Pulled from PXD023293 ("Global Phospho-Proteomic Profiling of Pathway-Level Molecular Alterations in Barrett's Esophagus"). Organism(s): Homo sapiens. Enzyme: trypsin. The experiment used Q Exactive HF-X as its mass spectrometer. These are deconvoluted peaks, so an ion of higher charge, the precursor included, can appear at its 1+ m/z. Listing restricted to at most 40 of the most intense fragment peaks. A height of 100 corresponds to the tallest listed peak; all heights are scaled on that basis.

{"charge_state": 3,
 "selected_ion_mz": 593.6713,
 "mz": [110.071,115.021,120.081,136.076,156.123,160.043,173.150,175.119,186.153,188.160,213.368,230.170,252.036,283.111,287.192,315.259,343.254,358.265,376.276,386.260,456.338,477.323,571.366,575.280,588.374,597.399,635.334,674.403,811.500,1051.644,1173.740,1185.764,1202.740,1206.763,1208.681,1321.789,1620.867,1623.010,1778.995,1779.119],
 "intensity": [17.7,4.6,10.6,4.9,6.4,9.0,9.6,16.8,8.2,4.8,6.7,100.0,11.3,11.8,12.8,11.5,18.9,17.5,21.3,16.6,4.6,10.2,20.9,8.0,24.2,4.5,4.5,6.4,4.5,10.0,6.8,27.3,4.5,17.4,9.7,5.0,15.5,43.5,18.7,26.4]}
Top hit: (+229.16)-C(+57.02)GQVFEK(+229.16)SPLR 40% / something else 60%
Neutral mass: 1777.992 Da
Ion assignments:
230.170,cleaved tag
1778.995,prec
175.119,y1
120.081,immonium F
575.280,b3